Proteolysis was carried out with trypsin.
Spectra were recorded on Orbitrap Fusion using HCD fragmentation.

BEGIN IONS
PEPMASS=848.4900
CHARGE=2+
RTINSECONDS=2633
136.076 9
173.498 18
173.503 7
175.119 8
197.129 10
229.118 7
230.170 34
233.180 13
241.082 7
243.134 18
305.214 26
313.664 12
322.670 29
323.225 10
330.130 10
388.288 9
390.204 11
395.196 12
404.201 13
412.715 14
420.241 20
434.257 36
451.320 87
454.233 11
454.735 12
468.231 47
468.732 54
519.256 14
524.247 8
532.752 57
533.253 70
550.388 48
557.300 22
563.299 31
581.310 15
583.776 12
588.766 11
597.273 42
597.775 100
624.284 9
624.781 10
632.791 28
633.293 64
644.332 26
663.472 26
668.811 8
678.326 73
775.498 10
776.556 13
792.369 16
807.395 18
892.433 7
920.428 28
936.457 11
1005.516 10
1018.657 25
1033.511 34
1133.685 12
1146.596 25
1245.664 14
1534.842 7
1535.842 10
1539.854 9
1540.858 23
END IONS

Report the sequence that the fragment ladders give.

Precursor m/z 848.4900 at 2+ works out to 1694.965 Da neutral mass.

y series, C-terminal end first, starting from the mass of water plus a proton (19.018):
y1 451.320: +432.302 = K(+304.21)
y2 550.388: +99.068 = V
y3 663.472: +113.084 = L/I
y4 776.556: +113.084 = L/I
y6 1018.657: +242.101 = a mass that would fit N + Q
y7 1133.685: +115.028 = D
Whole peptide (MH+) minus the last y ion: 562.29 = perhaps E + E, after taking off the terminal +304.21

Starting from a proton (1.007), the b series reads from the N-terminus:
b1 434.257: +433.250 = E with the terminal +304.21
b2 563.299: +129.042 = E
b3 678.326: +115.027 = D
b4 792.369: +114.043 = N
b5 920.428: +128.059 = Q
b6 1033.511: +113.083 = L/I
b7 1146.596: +113.085 = L/I
b8 1245.664: +99.068 = V
End of the b ladder to MH+ - H2O: 432.30 = K(+304.21)

For the matched peptide, [TMTpro]-EEDNQLIVK[TMTpro], the calculated mass is 1694.970 Da. Caveat: nothing in these steps tells L from I.

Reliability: high
Explained peaks: [(305.214, "cleaved tag"), (434.257, "b1"), (451.320, "y1"), (550.388, "y2"), (563.299, "b2"), (663.472, "y3"), (678.326, "b3"), (776.556, "y4"), (792.369, "b4"), (892.433, "a5"), (920.428, "b5"), (1005.516, "a6"), (1018.657, "y6"), (1033.511, "b6"), (1133.685, "y7"), (1146.596, "b7"), (1245.664, "b8")]